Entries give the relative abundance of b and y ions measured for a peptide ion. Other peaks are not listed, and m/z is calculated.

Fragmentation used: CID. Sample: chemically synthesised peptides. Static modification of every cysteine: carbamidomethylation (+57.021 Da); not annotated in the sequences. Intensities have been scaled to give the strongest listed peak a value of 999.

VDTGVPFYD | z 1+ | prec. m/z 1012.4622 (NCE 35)
297.108 (20) <y2> | 444.177 (10) <y3> | 472.240 (20) <b5> | 541.229 (999) <y4> | 640.298 (10) <y5> | 697.319 (10) <y6> | 716.361 (90) <b7> | 798.367 (40) <y7> | 879.425 (280) <b8>

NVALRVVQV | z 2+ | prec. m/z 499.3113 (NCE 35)
214.119 (180) <b2> | 246.145 (170) <y2> | 285.156 (90) <b3> | 327.208 (20) <b6^2> | 345.213 (40) <y3> | 357.237 (30) <y6^2> | 376.742 (50) <b7^2> | 392.756 (20) <y7^2> | 398.240 (50) <b4> | 440.772 (999) <b8^2>
442.290 (430) <y8^2> | 444.282 (40) <y4> | 554.341 (40) <b5> | 600.383 (90) <y5> | 653.409 (90) <b6> | 713.467 (160) <y6> | 752.478 (529) <b7> | 784.504 (649) <y7> | 880.536 (80) <b8> | 883.572 (30) <y8>

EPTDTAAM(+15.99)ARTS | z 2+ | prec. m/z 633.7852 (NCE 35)
207.098 (135) <y2> | 363.199 (486) <y3> | 412.700 (27) <y8^2> | 434.236 (837) <y4> | 470.214 (13) <y9^2> | 520.737 (162) <y10^2> | 530.740 (54) <b10^2> | 544.225 (27) <b5> | 569.264 (40) <y11^2> | 581.271 (837) <y5>
652.308 (999) <y6> | 686.299 (27) <b7> | 723.345 (675) <y7> | 824.393 (297) <y8> | 833.335 (40) <b8> | 904.372 (27) <b9> | 939.420 (122) <y9> | 1040.468 (40) <y10> | 1060.473 (40) <b10>

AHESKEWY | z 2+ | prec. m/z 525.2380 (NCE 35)
182.081 (180) <y1> | 209.103 (719) <b2> | 313.153 (30) <y4^2> | 338.146 (300) <b3> | 356.669 (30) <y5^2> | 368.160 (130) <y2> | 421.190 (350) <y6^2> | 425.178 (110) <b4> | 434.701 (999) <b7^2> | 489.719 (779) <y7^2>
497.203 (50) <y3> | 553.273 (70) <b5> | 625.298 (50) <y4> | 682.315 (120) <b6> | 712.330 (340) <y5> | 841.373 (959) <y6> | 868.395 (140) <b7>

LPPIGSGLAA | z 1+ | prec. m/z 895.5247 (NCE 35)
308.197 (80) <b3> | 421.281 (70) <b4> | 475.251 (20) <y6> | 478.302 (60) <b5> | 565.334 (70) <b6> | 622.356 (160) <b7> | 685.388 (360) <y8> | 735.440 (899) <b8> | 782.441 (370) <y9> | 806.477 (999) <b9>

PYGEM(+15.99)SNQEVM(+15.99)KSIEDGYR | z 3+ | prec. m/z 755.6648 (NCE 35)
261.123 (79) <b2> | 318.145 (26) <b3> | 395.204 (368) <y3> | 447.187 (79) <b4> | 484.246 (53) <y8^2> | 510.231 (131) <y4> | 557.763 (79) <y9^2> | 594.223 (53) <b5> | 607.298 (79) <y10^2> | 639.273 (184) <y5>
671.819 (53) <y11^2> | 681.255 (53) <b6> | 713.802 (237) <b12^2> | 735.848 (79) <y12^2> | 792.870 (53) <y13^2> | 795.298 (26) <b7> | 836.386 (131) <y14^2> | 839.389 (342) <y7> | 878.382 (26) <b15^2> | 909.904 (263) <y15^2>
923.356 (26) <b8> | 935.895 (158) <b16^2> | 967.484 (105) <y8> | 974.425 (53) <y16^2> | 1002.935 (999) <y17^2> | 1052.399 (184) <b9> | 1084.467 (237) <y18^2> | 1114.520 (53) <y9> | 1151.467 (79) <b10> | 1298.503 (26) <b11>